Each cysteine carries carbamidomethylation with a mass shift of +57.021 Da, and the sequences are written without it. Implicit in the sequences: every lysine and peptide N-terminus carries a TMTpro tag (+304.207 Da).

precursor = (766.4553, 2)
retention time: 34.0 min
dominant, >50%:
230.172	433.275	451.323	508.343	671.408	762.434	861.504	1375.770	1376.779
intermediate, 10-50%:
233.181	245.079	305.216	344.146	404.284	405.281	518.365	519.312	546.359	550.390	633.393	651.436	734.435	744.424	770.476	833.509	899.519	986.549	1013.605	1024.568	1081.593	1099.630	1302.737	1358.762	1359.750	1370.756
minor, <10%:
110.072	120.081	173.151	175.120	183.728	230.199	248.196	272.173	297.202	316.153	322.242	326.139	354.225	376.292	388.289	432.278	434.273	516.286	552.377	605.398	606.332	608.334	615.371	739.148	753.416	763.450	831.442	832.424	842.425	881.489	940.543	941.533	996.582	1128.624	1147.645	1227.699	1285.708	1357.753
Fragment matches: whole tag (305.216), internal-SEV (316.153), a1 (405.281), b1 (433.275), y1 (451.323), y2 (508.343), a2 (518.365), b2 (546.359), a3 (605.398), b3 (633.393), y3 (671.408), b4-H2O (744.424), b4 (762.434), y4 (770.476), a5 (833.509), b5 (861.504), y5 (899.519), y6 (986.549), b6 (1024.568), b7 (1081.593), y7 (1099.630)
Possible sequences:
* QLSEVYGK, 0.99
Modifications: only the fixed ones | Theoretical neutral mass: 1530.8903 Da | Error: +3.8 ppm | Backbone bonds with an ion: 7 of 7 | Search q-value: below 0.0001 | From protein: Protein OSCP1 (Oscp1, Q8BHW2) | Position in protein: 142-149 | Observed mass: 1530.896 Da | Order not fixed by the main ion series: none

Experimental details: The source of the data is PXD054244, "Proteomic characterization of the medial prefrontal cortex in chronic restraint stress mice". This sample is of Mus musculus origin. Conditions of this sample: material: medial prefrontal cortex. Proteolysis was carried out with trypsin. MS used: Orbitrap Fusion Lumos.